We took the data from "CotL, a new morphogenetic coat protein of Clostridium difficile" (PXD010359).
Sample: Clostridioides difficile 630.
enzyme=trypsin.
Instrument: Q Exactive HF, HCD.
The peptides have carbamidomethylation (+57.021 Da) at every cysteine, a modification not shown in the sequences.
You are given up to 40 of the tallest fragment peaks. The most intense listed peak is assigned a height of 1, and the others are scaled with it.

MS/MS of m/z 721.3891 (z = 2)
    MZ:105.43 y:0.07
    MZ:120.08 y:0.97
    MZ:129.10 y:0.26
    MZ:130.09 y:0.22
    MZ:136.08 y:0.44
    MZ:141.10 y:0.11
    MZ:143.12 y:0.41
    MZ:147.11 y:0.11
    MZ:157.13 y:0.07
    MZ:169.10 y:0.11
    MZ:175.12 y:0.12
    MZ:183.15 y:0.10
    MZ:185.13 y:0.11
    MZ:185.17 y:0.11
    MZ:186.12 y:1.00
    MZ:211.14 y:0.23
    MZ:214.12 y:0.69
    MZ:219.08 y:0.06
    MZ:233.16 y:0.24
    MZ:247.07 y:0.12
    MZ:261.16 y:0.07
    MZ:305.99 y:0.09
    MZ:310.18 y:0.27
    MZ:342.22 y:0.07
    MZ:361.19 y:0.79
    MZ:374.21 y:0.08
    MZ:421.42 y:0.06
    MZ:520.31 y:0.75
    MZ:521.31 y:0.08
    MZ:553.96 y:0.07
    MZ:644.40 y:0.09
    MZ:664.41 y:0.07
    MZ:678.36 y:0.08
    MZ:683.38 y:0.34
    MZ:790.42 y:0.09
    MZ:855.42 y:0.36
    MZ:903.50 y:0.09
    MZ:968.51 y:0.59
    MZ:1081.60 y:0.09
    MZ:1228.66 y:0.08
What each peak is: 147.11 is y1+ +K; 310.18 is y2+ +Y; 520.31 is y4+ +PI; 683.38 is y5+ +Y; 855.42 is y7+ +GD; 968.51 is y8+ +I; 1081.60 is y9+ +I; 1228.66 is y10+ +F; 214.12 is b2+ +NV; 361.19 is b3+ +F; 129.10 is y1-H2O+; 130.09 is y1-NH3+; 186.12 is a2+; 183.15 is internal PI-CO; 211.14 is internal PI; 233.16 is internal FI-CO; 261.16 is internal FI; 374.21 is internal YPI; 120.08 is Imm-F; 136.08 is Imm-Y
Top hit: NVFIIGDYPIYK
Confidence in the match: confident, 99%
Matched intensity: 79% | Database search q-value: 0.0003 | Protein: Uncharacterized protein (CD630_31480, Q184Y4) | Protein's organism: Clostridioides difficile